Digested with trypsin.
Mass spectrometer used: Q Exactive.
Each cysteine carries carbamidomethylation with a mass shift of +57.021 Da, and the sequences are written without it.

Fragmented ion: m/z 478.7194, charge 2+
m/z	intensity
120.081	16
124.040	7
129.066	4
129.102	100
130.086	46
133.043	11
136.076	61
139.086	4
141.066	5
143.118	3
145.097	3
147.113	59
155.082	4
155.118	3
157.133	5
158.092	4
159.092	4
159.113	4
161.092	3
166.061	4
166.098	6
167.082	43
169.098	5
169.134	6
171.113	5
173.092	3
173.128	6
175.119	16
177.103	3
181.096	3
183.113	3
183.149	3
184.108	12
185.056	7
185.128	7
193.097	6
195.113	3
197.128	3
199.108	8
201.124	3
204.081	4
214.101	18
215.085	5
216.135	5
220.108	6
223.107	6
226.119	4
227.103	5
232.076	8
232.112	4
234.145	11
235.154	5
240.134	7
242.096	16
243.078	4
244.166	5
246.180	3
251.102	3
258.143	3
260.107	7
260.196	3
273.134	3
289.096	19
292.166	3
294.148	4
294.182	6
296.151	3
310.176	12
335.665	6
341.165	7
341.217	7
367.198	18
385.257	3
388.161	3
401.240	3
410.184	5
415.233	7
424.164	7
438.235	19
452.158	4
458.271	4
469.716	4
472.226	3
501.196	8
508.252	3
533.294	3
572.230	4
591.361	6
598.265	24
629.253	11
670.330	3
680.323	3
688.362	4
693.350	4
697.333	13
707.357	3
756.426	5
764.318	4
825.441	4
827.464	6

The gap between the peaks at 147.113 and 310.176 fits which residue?
Measured gap 163.063 versus residue mass 163.063: a match to tyrosine (Y).

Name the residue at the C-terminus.
Lysine, K.

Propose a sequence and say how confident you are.
QMVCAGYK
Confidence: 99%
Other possibilities: none

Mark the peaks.
y1-H2O+	129.102
y1-NH3+	130.086
imm(C(cam))	133.043
imm(Y)	136.076
y1+	147.113
a2+	232.112
b2-H2O+	242.096
b2-NH3+	243.078
b2+	260.107
int. CAG	289.096
y2-H2O+	292.166
y2+	310.176
b3-H2O+	341.165
y3+	367.198
y4+	438.235
int. CAGY	452.158
parent-H2O++	469.716
b4-H2O+	501.196
b5-H2O+	572.230
y5+	598.265
b6-H2O+	629.253
y6+	697.333

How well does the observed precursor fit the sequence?
The error is -1.4 ppm, given a calculated m/z of 478.7201.

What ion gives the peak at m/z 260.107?
Peak m/z 260.107 -> b2+: the first 2 residues (QM), charge 1+.

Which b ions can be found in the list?
b2.